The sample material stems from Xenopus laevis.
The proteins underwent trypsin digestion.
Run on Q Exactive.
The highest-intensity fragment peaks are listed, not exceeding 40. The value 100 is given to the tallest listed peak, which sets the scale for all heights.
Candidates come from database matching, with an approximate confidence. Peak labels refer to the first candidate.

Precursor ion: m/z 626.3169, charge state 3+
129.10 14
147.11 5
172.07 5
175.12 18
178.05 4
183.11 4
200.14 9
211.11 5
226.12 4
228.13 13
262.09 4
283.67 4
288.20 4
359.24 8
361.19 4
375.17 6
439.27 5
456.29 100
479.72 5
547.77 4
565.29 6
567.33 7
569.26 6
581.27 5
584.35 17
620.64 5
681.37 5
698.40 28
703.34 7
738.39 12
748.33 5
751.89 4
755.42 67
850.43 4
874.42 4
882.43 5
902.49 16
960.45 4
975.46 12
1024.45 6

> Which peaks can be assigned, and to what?
172.07 (int GN); 175.12 (y1); 200.14 (a2); 211.11 (b2-NH3); 226.12 (int QP); 228.13 (b2); 262.09 (int NM[Oxidation]); 288.20 (y2); 359.24 (y3); 375.17 (b3); 439.27 (y4-NH3); 456.29 (y4); 479.72 (b9-NH3^2); 567.33 (y5-NH3); 581.27 (b11-H2O^2); 584.35 (y5); 620.64 (precursor-NH3^3); 681.37 (y6-NH3); 698.40 (y6); 703.34 (b6); 738.39 (y7-NH3); 751.89 (y14^2); 755.42 (y7); 850.43 (y16-CH4SO^2); 882.43 (y16^2); 902.49 (y8); 975.46 (b9)

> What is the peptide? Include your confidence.
INM[Oxidation]KAETGNFGNQPALR
ID confidence: very high, 99%